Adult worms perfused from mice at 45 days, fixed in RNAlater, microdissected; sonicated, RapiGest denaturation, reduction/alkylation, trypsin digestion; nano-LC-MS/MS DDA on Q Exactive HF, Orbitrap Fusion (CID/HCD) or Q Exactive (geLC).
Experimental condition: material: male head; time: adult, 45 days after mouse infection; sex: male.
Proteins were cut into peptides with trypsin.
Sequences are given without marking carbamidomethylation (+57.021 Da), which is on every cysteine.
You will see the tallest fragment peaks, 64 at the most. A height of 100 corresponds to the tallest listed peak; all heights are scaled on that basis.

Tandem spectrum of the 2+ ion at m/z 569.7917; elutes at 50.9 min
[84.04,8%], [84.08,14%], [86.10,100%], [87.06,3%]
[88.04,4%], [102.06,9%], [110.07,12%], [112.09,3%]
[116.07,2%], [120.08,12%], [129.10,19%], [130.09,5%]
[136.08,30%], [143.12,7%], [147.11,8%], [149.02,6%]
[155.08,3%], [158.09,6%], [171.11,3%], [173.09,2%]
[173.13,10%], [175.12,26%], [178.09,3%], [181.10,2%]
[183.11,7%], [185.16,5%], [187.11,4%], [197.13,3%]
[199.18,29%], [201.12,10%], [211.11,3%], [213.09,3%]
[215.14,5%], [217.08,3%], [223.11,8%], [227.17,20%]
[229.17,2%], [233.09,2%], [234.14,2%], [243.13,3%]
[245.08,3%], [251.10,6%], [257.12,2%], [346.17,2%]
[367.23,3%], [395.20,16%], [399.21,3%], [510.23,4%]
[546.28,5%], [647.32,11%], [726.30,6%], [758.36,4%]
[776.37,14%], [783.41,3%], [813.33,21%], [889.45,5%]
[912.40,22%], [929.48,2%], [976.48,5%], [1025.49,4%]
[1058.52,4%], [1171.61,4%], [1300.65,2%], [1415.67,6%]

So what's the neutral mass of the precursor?
1137.569 Da [(m/z − 1.00728) × 2].

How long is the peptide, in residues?
Its length is 10 residues.

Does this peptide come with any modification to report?
None.

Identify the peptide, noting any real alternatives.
{"ILVSSEDYGR": "near certain, 99%"}

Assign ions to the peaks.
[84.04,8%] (imm. E-H2O), [84.08,14%] (none), [86.10,100%] (imm. L/I), [87.06,3%] (none)
[88.04,4%] (imm. D), [102.06,9%] (imm. E), [110.07,12%] (none), [112.09,3%] (imm. R-NH3)
[116.07,2%] (none), [120.08,12%] (none), [129.10,19%] (none), [130.09,5%] (none)
[136.08,30%] (imm. Y), [143.12,7%] (none), [147.11,8%] (none), [149.02,6%] (none)
[155.08,3%] (none), [158.09,6%] (y1-NH3), [171.11,3%] (none), [173.09,2%] (none)
[173.13,10%] (none), [175.12,26%] (y1), [178.09,3%] (none), [181.10,2%] (none)
[183.11,7%] (none), [185.16,5%] (none), [187.11,4%] (internal VS), [197.13,3%] (none)
[199.18,29%] (a2), [201.12,10%] (none), [211.11,3%] (none), [213.09,3%] (none)
[215.14,5%] (none), [217.08,3%] (internal SE), [223.11,8%] (none), [227.17,20%] (b2)
[229.17,2%] (none), [233.09,2%] (none), [234.14,2%] (none), [243.13,3%] (none)
[245.08,3%] (internal ED), [251.10,6%] (none), [257.12,2%] (none), [346.17,2%] (none)
[367.23,3%] (none), [395.20,16%] (y3), [399.21,3%] (none), [510.23,4%] (y4)
[546.28,5%] (none), [647.32,11%] (none), [726.30,6%] (y6), [758.36,4%] (none)
[776.37,14%] (none), [783.41,3%] (none), [813.33,21%] (y7), [889.45,5%] (none)
[912.40,22%] (y8), [929.48,2%] (none), [976.48,5%] (none), [1025.49,4%] (y9)
[1058.52,4%] (none), [1171.61,4%] (none), [1300.65,2%] (none), [1415.67,6%] (none)
Probable co-eluting peptide: YSIETFSHR, 2+, precursor 570.28. Ions: 251.10 = b2; 399.21 = y3; 546.28 = y4; 647.32 = y5; 776.37 = y6; 889.45 = y7; 976.48 = y8